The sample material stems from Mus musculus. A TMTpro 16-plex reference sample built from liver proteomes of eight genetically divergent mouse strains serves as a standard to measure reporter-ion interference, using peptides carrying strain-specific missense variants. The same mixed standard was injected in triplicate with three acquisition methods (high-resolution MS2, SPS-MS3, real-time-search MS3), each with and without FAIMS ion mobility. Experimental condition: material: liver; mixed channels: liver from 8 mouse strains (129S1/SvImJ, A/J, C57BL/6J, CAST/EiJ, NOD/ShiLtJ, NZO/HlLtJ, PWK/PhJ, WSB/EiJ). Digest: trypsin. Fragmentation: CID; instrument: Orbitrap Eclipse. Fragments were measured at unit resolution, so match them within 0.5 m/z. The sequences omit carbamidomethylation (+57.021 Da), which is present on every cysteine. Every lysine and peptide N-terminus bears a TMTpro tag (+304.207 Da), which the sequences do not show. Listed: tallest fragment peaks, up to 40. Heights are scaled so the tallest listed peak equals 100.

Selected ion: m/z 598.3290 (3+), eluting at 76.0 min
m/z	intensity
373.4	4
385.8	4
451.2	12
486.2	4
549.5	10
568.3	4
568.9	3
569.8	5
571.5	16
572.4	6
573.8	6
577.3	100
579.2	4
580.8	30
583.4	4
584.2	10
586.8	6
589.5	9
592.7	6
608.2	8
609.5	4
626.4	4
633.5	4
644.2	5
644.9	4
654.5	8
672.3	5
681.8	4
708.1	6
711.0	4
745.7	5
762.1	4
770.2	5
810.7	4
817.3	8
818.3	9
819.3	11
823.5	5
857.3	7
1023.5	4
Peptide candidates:
1. VGFTNISHM[Oxidation]LTPR (confidence 99%)
Modifications: oxidation on M9 | Chemical formula: C73[13C]7H130N20[15N]2O22S | Mass error: +1.4 ppm | Share of listed intensity explained: 25% | Residues the ladder does not order: V1-F3, T4-N5, T11-R13
Ions assigned:
ion	m/z
b8++	580.8
y10-H2O++	584.2
b3	608.2
b9++	654.5
y7	857.3
b5	823.5
y6	770.2
y4	486.2
b10++	711.0
y6++	385.8
b7	1023.5